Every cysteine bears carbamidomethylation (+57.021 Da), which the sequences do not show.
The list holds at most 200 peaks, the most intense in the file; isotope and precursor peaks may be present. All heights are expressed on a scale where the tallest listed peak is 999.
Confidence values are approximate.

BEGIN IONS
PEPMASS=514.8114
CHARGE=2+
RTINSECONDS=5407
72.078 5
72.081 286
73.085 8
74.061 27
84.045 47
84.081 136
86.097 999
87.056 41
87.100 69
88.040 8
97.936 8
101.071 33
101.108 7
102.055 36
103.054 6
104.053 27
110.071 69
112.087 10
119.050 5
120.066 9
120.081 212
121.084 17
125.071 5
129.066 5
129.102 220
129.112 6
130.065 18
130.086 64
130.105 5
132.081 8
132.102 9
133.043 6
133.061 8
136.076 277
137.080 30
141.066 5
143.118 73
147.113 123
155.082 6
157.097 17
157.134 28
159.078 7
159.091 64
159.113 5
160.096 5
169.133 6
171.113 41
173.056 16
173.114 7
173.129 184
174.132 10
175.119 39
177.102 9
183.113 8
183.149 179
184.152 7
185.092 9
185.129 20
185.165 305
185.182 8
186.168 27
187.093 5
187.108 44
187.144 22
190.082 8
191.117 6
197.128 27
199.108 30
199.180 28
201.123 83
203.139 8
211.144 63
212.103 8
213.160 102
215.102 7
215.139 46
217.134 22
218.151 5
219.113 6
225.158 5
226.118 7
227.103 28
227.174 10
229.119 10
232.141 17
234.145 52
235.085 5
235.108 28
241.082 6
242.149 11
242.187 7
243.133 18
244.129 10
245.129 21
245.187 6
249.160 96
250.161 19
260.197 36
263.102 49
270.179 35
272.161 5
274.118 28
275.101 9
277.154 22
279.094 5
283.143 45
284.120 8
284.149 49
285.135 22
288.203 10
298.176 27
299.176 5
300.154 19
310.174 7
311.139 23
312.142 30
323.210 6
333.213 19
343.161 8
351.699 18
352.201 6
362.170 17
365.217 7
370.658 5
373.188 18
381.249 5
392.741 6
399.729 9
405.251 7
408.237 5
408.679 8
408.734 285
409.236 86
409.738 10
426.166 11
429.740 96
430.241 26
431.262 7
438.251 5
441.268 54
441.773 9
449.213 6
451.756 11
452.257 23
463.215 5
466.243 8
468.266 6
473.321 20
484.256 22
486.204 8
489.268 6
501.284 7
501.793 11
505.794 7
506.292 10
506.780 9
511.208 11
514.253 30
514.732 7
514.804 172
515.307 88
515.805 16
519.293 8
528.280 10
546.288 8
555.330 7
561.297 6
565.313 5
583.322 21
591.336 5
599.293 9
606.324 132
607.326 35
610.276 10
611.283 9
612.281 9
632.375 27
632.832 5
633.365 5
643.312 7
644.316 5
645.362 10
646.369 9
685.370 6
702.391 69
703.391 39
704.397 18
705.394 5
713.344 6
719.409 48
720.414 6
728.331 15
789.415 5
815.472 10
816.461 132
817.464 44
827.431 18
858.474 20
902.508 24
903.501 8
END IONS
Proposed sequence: VLPISWVSK (99%)
Elemental formula: C50H81N11O12 | Calculated monoisotopic mass: 1027.6066 Da | Mass error: +1.6 ppm | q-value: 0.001 | From protein: Uncharacterized protein (NEMVEDRAFT_v1g202195, A7RU40) | Residues: 1004-1012 | Protein's organism: Nematostella vectensis | Measured neutral mass: 1027.608 Da | Order taken from the database: V1-L2
Peak assignments:
- V immonium, 72.081
- V immonium iso1, 73.085
- K-NH3 immonium, 84.081
- L/I immonium, 86.097
- L/I immonium iso1, 87.100
- K immonium, 101.108
- y1-H2O, 129.102
- y1-NH3, 130.086
- y1, 147.113
- W immonium, 159.091
- int. VS-CO, 159.113
- W immonium iso1, 160.096
- int. IS-CO, 173.129
- int. IS-CO iso1, 174.132
- int. IS-H2O, 183.113
- int. LP-CO, 183.149
- int. LP-CO iso1, 184.152
- a2, 185.165
- a2 iso1, 186.168
- int. VS, 187.108
- int. IS, 201.123
- int. LP, 211.144
- b2, 213.160
- y2, 234.145
- int. SW, 274.118
- int. PIS, 298.176
- y3, 333.213
- int. SWV, 373.188
- y7-H2O 2+, 399.729
- y7 2+, 408.734
- y7 2+ iso1, 409.236
- y7 2+ iso2, 409.738
- int. PISW, 484.256
- y4-H2O, 501.284
- parent-NH3 2+, 506.292
- y4, 519.293
- int. PISWV, 583.322
- y5, 606.324
- y5 iso1, 607.326
- y6, 719.409
- y6 iso1, 720.414
- y7, 816.461
- y7 iso1, 817.464

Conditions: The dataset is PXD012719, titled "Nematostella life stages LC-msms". Sample species: Nematostella vectensis. Eggs dejellied with cysteine; lysis in 8 M urea/ammonium bicarbonate, DTT/iodoacetamide, trypsin digestion, C18 StageTip desalting; nanoUHPLC 180-min gradient on 50 cm PepMap C18, Q Exactive Plus, data-dependent top-15 HCD. Proteins were digested with trypsin. Fragmentation used: HCD.